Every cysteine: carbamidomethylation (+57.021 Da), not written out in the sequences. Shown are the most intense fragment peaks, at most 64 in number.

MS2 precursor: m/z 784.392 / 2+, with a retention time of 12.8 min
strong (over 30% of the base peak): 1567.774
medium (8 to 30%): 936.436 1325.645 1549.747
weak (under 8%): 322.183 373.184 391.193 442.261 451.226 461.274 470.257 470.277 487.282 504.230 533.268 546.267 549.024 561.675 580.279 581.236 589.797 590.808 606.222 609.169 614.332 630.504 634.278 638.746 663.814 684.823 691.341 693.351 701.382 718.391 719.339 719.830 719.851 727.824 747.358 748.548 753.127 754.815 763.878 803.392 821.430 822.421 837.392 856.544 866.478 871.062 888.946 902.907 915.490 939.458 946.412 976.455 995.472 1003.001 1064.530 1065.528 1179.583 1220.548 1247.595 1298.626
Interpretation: IEFNKDQLEEFR
Reliability: very high
Elemental formula: C70H106N18O23; Calculated mass: 1566.7678 Da; Order not fixed by the main ion series: I1-E2, F11-R12
Fragment annotation: prec (1567.774) | y10 (1325.645) | y7 (936.436) | y5 (693.351) | y3 (451.226) | y2 (322.183) | y4 (580.279) | y6 (821.430) | y6-H2O (803.392) | y9^2 (589.797) | y11-NH3^2 (719.339) | b5-H2O (614.332) | b6 (747.358) | y8 (1064.530) | y8 iso1 (1065.528)

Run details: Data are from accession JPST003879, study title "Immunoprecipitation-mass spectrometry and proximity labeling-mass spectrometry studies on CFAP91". Organism: Mus musculus. Recorded for this sample: method: nanoLC-MS/MS, timsTOF Pro. Digestion protease: trypsin.